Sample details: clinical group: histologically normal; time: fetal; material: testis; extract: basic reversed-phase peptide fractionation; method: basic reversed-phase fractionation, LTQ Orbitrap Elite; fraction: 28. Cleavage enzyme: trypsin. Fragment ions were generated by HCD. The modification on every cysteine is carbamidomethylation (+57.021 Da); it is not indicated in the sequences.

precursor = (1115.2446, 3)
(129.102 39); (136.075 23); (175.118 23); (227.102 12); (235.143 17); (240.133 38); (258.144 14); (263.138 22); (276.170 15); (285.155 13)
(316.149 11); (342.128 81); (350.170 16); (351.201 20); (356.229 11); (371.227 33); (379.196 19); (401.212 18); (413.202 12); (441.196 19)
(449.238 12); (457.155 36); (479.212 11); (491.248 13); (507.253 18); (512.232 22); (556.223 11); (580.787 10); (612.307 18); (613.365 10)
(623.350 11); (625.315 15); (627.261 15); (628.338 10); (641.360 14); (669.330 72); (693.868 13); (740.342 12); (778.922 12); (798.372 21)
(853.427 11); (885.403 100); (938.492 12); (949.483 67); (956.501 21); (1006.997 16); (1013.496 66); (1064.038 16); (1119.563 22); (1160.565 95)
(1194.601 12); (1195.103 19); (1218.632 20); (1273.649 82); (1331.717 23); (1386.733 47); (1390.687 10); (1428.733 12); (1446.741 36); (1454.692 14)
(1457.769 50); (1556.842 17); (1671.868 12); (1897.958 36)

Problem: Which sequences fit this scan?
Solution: EKLGNVESVYVIDPEDVALLFKSEGPNPER (99%)

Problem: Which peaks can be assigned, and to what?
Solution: 175.118 = y1, 401.212 = y3, 612.307 = y5, 669.330 = y6, 798.372 = y7, 885.403 = y8, 1013.496 = y9, 507.253 = y9^2+, 1160.565 = y10, 580.787 = y10^2+, 1273.649 = y11, 1386.733 = y12, 693.868 = y12^2+, 1457.769 = y13, 1556.842 = y14, 778.922 = y14^2+, 1671.868 = y15, 1897.958 = y17, 949.483 = y17^2+, 1006.997 = y18^2+, 1194.601 = y21^2+, 258.144 = b2, 371.227 = b3, 641.360 = b6, 956.501 = b9, 1119.563 = b10, 1218.632 = b11, 1331.717 = b12, 1446.741 = b13, 240.133 = b2-H2O, 263.138 = b5-NH3^2+, 623.350 = b6-H2O, 938.492 = b9-H2O, 1428.733 = b13-H2O, 613.365 = a6, 227.102 = int. PE, 276.170 = int. FK, 285.155 = int. LGN, 316.149 = int. VES, 342.128 = int. DPE, 350.170 = int. SVY, 441.196 = int. PEDV, 449.238 = int. SVYV, 457.155 = int. DPED, 479.212 = int. ESVY, 491.248 = int. YVID, 512.232 = int. PEDVA, 625.315 = int. PEDVAL, 136.075 = Imm-Y, 1195.103 = y21^2+ 13C

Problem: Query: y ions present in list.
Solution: y1, y3, y5, y6, y7, y8, y9, y10, y11, y12, y13, y14, y15, y17, y18 and y21.

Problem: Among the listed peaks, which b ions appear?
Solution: b2, b3, b6, b9, b10, b11, b12 and b13.